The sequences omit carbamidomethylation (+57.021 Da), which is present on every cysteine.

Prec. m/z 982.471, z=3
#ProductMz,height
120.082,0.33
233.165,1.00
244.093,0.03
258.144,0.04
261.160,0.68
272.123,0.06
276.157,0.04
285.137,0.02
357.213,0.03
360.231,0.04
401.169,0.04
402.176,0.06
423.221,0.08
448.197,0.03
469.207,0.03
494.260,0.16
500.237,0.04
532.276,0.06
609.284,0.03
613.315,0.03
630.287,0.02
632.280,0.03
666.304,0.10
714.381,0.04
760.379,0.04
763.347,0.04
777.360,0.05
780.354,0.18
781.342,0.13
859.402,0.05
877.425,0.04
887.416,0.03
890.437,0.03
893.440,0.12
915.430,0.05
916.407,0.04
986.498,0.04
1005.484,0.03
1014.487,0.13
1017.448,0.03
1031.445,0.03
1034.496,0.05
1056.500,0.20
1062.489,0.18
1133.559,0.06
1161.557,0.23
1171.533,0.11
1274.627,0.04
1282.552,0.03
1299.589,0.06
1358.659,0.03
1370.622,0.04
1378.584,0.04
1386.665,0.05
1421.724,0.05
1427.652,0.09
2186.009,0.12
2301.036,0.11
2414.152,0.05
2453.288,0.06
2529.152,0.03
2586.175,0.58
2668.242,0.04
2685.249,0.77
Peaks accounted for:
- 276.16: y_2 +EK
- 423.22: y_3 +F
- 494.26: y_4 +A
- 609.28: y_5 +D
- 666.30: y_6 +G
- 780.35: y_7 +N
- 893.44: y_8 +I
- 1056.50: y_9 +Y
- 1171.53: y_10 +D
- 1299.59: y_11 +Q
- 1370.62: y_12 +A
- 1427.65: y_13 +G
- 2186.01: y_19
- 2301.04: y_20 +D
- 2414.15: y_21 +L
- 2529.15: y_22 +D
- 2586.18: y_23 +G
- 2685.25: y_24 +V
- 261.16: b_2 +FI
- 360.23: b_3 +V
- 532.28: b_5 +GD
- 760.38: b_7 +LD
- 1274.63: b_11
- 1421.72: b_12 +F
- 258.14: y_2-H2O
- 1282.55: y_11-NH3
- 2668.24: y_24-NH3
- 233.17: a_2
- 244.09: QD internal
- 272.12: VGD internal
- 401.17: GDLD internal
- 402.18: TYH internal
- 448.20: YHF internal
- 469.21: PGAQD internal
- 120.08: imm F
Ranked matches: {"FIVGDLDLTYHFPGAQDYINGDAFEK": "99%"}
Protein's organism: Cucumis melo; Observed mass: 2944.391 Da; Order not fixed by the main ion series: F1-I2, L8-H11, E25-K26

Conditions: Species of origin: Cucumis melo var. momordica. The study characterises the proteome of extracellular vesicles isolated from melon phloem sap and asks how it changes in response to aphid infestation. Vesicle samples from aphid-infested and non-infested plants were analysed; each run holds two pooled samples, with two runs per condition. Conditions of this sample: material: phloem sap extracellular vesicles. Digestion: trypsin. Spectra from TripleTOF 5600.